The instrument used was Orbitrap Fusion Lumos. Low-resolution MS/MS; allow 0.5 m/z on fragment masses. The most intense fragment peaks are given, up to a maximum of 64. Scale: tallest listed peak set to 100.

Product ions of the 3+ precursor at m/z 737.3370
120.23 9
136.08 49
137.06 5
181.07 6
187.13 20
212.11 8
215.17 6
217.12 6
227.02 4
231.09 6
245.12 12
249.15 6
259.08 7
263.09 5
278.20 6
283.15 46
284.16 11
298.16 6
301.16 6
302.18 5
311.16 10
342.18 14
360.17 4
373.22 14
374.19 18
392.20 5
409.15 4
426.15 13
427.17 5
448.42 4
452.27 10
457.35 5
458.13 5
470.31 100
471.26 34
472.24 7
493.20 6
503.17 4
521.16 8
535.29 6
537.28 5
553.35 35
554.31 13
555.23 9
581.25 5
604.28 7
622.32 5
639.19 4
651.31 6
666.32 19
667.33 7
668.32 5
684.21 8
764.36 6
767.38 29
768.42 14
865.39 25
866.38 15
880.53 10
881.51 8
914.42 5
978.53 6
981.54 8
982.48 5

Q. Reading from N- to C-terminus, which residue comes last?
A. The residue is lysine (K).

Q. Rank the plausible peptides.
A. YFDEEFTAQTITIT[+79.9663]PPEK
Reliability: 99%

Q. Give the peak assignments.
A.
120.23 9 imm(F)
136.08 49 imm(Y)
137.06 5 unassigned
181.07 6 unassigned
187.13 20 y3²⁺
212.11 8 unassigned
215.17 6 unassigned
217.12 6 unassigned
227.02 4 unassigned
231.09 6 unassigned
245.12 12 unassigned
249.15 6 unassigned
259.08 7 unassigned
263.09 5 unassigned
278.20 6 unassigned
283.15 46 a2
284.16 11 unassigned
298.16 6 unassigned
301.16 6 unassigned
302.18 5 unassigned
311.16 10 b2
342.18 14 unassigned
360.17 4 unassigned
373.22 14 y3
374.19 18 unassigned
392.20 5 unassigned
409.15 4 unassigned
426.15 13 b3
427.17 5 b3 isotope
448.42 4 unassigned
452.27 10 y4-H2O
457.35 5 unassigned
458.13 5 unassigned
470.31 100 y4
471.26 34 y4 isotope
472.24 7 unassigned
493.20 6 unassigned
503.17 4 unassigned
521.16 8 unassigned
535.29 6 unassigned
537.28 5 b4-H2O
553.35 35 y5-H3PO4
554.31 13 y5-H3PO4 isotope
555.23 9 unassigned
581.25 5 unassigned
604.28 7 y10²⁺
622.32 5 unassigned
639.19 4 unassigned
651.31 6 y5
666.32 19 y6-H3PO4 or b5-H2O
667.33 7 unassigned
668.32 5 unassigned
684.21 8 b5
764.36 6 y6
767.38 29 y7-H3PO4
768.42 14 y7-H3PO4 isotope
865.39 25 y7
866.38 15 y7 isotope
880.53 10 y8-H3PO4
881.51 8 unassigned
914.42 5 b7-H2O
978.53 6 y8
981.54 8 y9-H3PO4
982.48 5 y9-H3PO4 isotope

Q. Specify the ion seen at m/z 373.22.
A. The identity of the m/z 373.22 peak is y3: the last 3 residues (PEK), charge 1+.

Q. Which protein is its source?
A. RAC-gamma serine/threonine-protein kinase (Akt3, Q9WUA6), residues 434 to 451.

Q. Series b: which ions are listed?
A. b2, b3 and b5.

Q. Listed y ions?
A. y3, y4, y5, y6, y7, y8 and y10.